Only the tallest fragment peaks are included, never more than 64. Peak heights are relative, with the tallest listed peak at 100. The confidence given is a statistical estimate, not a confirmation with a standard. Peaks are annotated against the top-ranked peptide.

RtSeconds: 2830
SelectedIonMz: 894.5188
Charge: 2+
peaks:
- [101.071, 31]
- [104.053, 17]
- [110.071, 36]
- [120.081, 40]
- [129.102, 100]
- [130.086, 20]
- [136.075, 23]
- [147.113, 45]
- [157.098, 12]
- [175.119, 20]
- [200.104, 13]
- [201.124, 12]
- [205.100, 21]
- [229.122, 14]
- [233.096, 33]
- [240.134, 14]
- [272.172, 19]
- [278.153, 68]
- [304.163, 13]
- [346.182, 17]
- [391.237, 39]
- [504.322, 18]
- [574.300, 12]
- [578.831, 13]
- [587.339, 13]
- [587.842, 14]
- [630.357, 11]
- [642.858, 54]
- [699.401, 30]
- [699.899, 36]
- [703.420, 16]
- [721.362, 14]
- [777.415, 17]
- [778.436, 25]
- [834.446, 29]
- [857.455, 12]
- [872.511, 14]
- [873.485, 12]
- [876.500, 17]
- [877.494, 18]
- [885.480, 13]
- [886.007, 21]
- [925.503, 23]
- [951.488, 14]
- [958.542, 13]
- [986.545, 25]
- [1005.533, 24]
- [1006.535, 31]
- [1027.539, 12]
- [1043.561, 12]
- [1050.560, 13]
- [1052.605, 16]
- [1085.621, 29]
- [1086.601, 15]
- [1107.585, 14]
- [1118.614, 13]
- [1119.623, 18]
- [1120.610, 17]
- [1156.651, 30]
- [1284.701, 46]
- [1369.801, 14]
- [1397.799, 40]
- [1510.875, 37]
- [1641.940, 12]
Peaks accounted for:
147.113: y1 +K
278.153: y2 +M
391.237: y3 +L
504.322: y4 +L
703.420: y6 +AQ
233.096: b2 +TM
346.182: b3 +L
986.545: b10
1085.621: b11 +V
1156.651: b12 +A
578.831: b12^2
1284.701: b13 +Q
642.858: b13^2
1397.799: b14 +L
699.401: b14^2
1510.875: b15 +L
1641.940: b16 +M
129.102: y1-18
130.086: y1-17
205.100: a2
1369.801: a14
886.007: prec-17^2
157.098: int(GV)
200.104: int(AQ)
201.124: int(SL)
101.071: imm Q
104.053: imm M
699.899: b14^2 M+1
Putative peptide: TMLAGSLRGVVAQLLMK, 50%; else TMLAGSIRGVVAQLLMK, 50%
Precursor neutral mass: 1787.023 Da
Probable co-eluting peptide: DLVNKISAETNFTQIEVFDIVQR/3 at m/z 893.80, with y1 175.119, y5 630.357, y7 876.500, y8 1005.533, y9 1118.614

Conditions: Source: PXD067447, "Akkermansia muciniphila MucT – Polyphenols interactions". Sample: Akkermansia muciniphila ATCC BAA-835. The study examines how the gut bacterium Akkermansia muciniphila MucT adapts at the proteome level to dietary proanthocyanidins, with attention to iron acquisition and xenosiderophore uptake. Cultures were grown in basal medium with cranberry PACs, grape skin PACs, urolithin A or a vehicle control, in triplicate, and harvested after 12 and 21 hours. Conditions of this sample: strain: MucT (ATCC BAA-835); material: cells; medium: basal medium; treatment: vehicle control; time: 21 h. Proteolysis was carried out with trypsin. Fragment spectra were generated by HCD and measured on Orbitrap Exploris 480.